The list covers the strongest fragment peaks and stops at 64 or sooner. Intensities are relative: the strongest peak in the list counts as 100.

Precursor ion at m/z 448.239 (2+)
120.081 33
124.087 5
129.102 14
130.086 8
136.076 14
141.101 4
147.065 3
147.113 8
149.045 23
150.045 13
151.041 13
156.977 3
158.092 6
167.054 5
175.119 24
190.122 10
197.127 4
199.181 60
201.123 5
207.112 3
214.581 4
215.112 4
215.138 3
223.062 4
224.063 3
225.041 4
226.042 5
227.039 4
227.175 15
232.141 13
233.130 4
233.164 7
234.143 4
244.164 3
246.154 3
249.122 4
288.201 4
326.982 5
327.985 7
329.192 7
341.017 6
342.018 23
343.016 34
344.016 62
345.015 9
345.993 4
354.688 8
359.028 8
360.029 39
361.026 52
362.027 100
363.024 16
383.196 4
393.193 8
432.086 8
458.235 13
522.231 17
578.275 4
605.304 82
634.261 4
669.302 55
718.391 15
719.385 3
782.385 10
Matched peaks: 175.119 [y1+ +R], 246.154 [y2+ +A], 393.193 [y3+ +M[Oxidation]], 522.231 [y4+ +E], 669.302 [y5+ +F], 782.385 [y6+ +L], 227.175 [b2+ +LL], 158.092 [y1-NH3+], 329.192 [y3-CH4SO+], 458.235 [y4-CH4SO+], 605.304 [y5-CH4SO+], 718.391 [y6-CH4SO+], 199.181 [a2+], 120.081 [F immonium]
Best match: LLFEM[Oxidation]AR, probability 0.99
Calculated mass: 894.4633 Da; Share of listed intensity explained: 37%; Backbone bonds with an ion: 6 of 6; Precursor neutral mass: 894.463 Da

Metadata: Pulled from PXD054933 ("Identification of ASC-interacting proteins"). Organism of origin: Mus musculus. Sample conditions: material: bone marrow-derived macrophages; genotype: Asc knockout; treatment: LPS plus ATP; dose: LPS 500 ng/mL, ATP 5 mM; extract: anti-ASC immunoprecipitation. The protein sample was treated with trypsin for digestion. Spectra were recorded on Q Exactive HF using HCD fragmentation.